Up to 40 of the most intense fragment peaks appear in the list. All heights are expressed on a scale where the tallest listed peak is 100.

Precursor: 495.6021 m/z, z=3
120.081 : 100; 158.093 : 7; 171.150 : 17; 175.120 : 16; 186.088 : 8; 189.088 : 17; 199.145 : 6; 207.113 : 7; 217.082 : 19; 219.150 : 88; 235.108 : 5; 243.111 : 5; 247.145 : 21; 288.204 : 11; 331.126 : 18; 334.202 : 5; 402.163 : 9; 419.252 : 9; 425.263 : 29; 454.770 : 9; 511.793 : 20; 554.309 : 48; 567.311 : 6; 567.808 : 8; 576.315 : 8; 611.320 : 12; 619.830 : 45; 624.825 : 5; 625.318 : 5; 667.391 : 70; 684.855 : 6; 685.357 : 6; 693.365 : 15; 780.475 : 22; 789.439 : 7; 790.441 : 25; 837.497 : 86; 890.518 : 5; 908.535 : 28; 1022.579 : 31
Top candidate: VFSQ[Deamidated]NAGLLEHLR
Reliability: 99%
Modified residues: deamidation on Q4
Calculated monoisotopic mass: 1483.7783 Da
Error: +4.1 ppm
Matched intensity: 92%
Backbone bonds with an ion: 12 of 12
Protein: Zinc finger and SCAN domain-containing protein 26 (ZSCAN26, Q16670)
Location: 318-330
Measured neutral mass: 1483.784 Da
Stretches of unproven order: none
Annotated peaks:
120.081 : 100 [imm F]; 158.093 : 7 [y1-NH3+]; 171.150 : 17 [?]; 175.120 : 16 [y1+]; 186.088 : 8 [NA internal]; 189.088 : 17 [SQ[Deamidated]-CO internal]; 199.145 : 6 [?]; 207.113 : 7 [FS-CO internal]; 217.082 : 19 [SQ[Deamidated] internal]; 219.150 : 88 [a2+]; 235.108 : 5 [FS internal]; 243.111 : 5 [NAG internal]; 247.145 : 21 [b2+]; 288.204 : 11 [y2+]; 331.126 : 18 [SQ[Deamidated]N internal]; 334.202 : 5 [y5++]; 402.163 : 9 [SQ[Deamidated]NA internal]; 419.252 : 9 [y7++]; 425.263 : 29 [y3+]; 454.770 : 9 [y8++]; 511.793 : 20 [y9++]; 554.309 : 48 [y4+]; 567.311 : 6 [y10-H2O++]; 567.808 : 8 [y10-H2O++ 13C]; 576.315 : 8 [y10++]; 611.320 : 12 [y11-NH3++]; 619.830 : 45 [y11++]; 624.825 : 5 [?]; 625.318 : 5 [?]; 667.391 : 70 [y5+]; 684.855 : 6 [y12-NH3++]; 685.357 : 6 [y12-NH3++ 13C]; 693.365 : 15 [y12++]; 780.475 : 22 [y6+]; 789.439 : 7 [?]; 790.441 : 25 [?]; 837.497 : 86 [y7+]; 890.518 : 5 [y8-H2O+]; 908.535 : 28 [y8+]; 1022.579 : 31 [y9+]

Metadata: This one is from Homo sapiens. The peptides come from proteins digested with trypsin. The spectra were recorded with HCD fragmentation.